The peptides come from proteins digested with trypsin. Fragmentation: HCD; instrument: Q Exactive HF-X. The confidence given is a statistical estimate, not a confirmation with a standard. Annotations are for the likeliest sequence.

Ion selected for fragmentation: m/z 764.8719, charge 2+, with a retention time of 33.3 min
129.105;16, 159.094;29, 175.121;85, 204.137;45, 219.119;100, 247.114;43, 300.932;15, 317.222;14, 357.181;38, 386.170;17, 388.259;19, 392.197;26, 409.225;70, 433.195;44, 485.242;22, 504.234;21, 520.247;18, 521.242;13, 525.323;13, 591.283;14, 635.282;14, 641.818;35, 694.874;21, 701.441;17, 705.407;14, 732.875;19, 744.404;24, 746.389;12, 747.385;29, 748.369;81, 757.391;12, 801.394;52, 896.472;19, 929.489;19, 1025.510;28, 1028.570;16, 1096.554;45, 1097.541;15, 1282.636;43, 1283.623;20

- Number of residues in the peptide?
  13 residues.

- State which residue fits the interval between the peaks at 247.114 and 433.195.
  The residue matching the gap of 186.081 is tryptophan (W), residue mass 186.079.

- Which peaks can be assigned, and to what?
  y(1)-H2O = 129.105 | immonium W = 159.094 | y(2) = 204.137 | a(2) = 219.119 | b(2) = 247.114 | y(3) = 317.222 | y(4) = 388.259 | b(3) = 433.195 | b(4) = 504.234 | y(5) = 525.323 | y(11)++ = 641.818 | precursor-CH4SO++ = 732.875 | y(8) = 896.472 | y(9) = 1025.510 | y(10) = 1096.554 | y(11) = 1282.636

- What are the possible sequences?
  M(ox)VWAEDQQHAIGK
Estimated probability: 99%